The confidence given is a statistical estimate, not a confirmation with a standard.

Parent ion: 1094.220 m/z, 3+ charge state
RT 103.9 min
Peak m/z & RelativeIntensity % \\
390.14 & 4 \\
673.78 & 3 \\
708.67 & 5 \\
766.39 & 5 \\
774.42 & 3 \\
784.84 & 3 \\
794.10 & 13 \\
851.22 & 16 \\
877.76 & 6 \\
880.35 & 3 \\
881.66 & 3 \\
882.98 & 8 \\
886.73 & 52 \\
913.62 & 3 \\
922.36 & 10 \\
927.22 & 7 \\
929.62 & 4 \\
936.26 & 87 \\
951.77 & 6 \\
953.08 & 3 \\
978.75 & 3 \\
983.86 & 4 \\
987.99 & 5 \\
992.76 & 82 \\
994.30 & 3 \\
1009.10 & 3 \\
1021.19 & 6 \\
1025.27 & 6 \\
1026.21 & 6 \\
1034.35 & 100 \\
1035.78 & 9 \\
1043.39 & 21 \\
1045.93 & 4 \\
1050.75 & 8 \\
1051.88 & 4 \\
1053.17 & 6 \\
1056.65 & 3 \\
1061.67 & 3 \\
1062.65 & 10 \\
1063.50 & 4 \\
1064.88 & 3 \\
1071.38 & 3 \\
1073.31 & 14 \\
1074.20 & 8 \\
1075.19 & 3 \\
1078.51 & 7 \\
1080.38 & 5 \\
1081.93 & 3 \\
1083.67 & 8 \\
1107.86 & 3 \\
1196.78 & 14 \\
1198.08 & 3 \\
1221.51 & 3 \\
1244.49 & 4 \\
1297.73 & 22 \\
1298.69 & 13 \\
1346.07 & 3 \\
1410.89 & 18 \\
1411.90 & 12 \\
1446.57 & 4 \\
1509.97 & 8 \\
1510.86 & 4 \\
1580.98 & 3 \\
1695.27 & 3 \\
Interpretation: [TMT6plex]-ETAENYLGHTAK[Acetyl]NAVITVPAYFNDSQR (confidence 99%)
PTMs: a TMT 6/10/11-plex tag on the N-terminus and acetylation on K12 | Share of listed intensity explained: 71% | Observed mass: 3279.638 Da | Residues the ladder does not order: E1-N5, Y6-L7, G8-K12, V18-A20, F22-D24, S25-R27
Labelled peaks:
y6	766.39
b5	774.42
b12²⁺	794.10
b13²⁺	851.22
b14²⁺	886.73
b15-H2O²⁺	927.22
y7	929.62
b15²⁺	936.26
b16²⁺	992.76
b17-H2O²⁺	1034.35
b17²⁺	1043.39
b7	1050.75
b7 isotope	1051.88
y10	1196.78
y11	1297.73
y11 isotope	1298.69
y12	1410.89
y12 isotope	1411.90
b24²⁺	1446.57
y13	1509.97
y13 isotope	1510.86
y14	1580.98

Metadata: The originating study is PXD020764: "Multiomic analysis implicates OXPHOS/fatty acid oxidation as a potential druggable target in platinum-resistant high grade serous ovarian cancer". Organism(s): Homo sapiens. The sample was digested using trypsin. Peptides were fragmented with CID and the spectra were recorded on Orbitrap Fusion. MS2 resolution: low (0.5 m/z tolerance).